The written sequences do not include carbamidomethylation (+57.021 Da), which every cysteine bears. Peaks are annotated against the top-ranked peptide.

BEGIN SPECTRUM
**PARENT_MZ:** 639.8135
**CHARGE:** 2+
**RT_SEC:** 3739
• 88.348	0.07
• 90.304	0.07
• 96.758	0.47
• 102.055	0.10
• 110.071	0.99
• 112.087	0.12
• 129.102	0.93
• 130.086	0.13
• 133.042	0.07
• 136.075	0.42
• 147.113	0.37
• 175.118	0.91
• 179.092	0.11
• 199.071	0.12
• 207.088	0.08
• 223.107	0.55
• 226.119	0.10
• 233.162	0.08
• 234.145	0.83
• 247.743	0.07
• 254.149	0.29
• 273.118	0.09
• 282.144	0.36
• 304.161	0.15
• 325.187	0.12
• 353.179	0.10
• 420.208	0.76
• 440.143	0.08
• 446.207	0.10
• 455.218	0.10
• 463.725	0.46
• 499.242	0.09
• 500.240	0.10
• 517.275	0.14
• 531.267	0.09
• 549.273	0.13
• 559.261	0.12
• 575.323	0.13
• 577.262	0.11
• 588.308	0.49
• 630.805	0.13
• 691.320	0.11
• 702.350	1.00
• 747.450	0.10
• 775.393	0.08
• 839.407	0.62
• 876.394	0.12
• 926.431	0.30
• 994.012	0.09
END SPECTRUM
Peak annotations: y1 (175.118), y2 (304.161), y4 (517.275), y5 (588.308), y6 (702.350), y7 (839.407), y7^2+ (420.208), y8 (926.431), y8^2+ (463.725), y9^2+ (499.242), b3 (282.144), b4 (353.179), b7 (691.320), b9 (876.394), y4-17 (500.240), b6-18 (559.261), a3 (254.149), a4 (325.187), p-18^2+ (630.805), immonium E (102.055), immonium H (110.071), immonium R-17 (112.087)
Plausible peptides:
* (pyro)-QGLASHNANVER 0.99
Modified residues: cyclisation to pyroglutamate on the N-terminus; Elemental formula: C52H83N19O19; Theoretical neutral mass: 1277.6113 Da; Mass error: +0.9 ppm; Explained intensity: 58%; Cleavages seen: 9 of 11; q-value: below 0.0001; From protein: DDHD domain-containing protein (TRIADDRAFT_31284, B3S952); Position in protein: 423-434; Precursor neutral mass: 1277.612 Da; Order not shown by the fragments: Q1-L3

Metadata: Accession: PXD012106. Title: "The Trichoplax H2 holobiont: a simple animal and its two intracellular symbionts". The biological material was derived from Trichoplax sp. H2. Conditions of this sample: material: whole animals. The proteins underwent trypsin digestion. Recorded with HCD fragmentation (instrument: Q Exactive).